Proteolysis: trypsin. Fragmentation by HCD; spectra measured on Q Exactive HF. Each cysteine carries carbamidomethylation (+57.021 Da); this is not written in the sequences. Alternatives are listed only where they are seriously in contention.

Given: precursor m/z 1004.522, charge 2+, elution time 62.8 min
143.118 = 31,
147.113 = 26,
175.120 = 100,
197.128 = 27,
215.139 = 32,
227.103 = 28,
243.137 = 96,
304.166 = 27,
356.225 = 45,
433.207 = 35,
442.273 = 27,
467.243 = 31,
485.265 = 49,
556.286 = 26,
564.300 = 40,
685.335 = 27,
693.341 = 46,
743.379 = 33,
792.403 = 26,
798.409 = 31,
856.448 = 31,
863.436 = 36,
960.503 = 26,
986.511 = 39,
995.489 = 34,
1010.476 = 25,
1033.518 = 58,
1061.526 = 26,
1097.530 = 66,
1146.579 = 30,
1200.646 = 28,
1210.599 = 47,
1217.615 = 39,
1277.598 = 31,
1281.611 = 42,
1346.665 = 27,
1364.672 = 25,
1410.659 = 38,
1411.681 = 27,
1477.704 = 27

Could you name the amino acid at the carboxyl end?
K, lysine.

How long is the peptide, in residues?
Its length is 19 residues.

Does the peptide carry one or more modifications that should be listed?
Affirmative: oxidation on M10.

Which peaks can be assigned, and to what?
147.11 y1, 564.30 y6, 693.34 y7, 792.40 y8, 863.44 y9, 1010.48 y10, 1097.53 y11, 1210.60 y12, 1281.61 y13, 1410.66 y14, 243.14 b2, 356.23 b3, 485.27 b4, 798.41 b7, 1033.52 y11-CH4SO, 467.24 b4-H2O, 215.14 a2, 995.49 precursor-H2O^2

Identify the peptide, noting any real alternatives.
{"ELLELEALSM[Oxidation]AVESTGTAK": "99%"}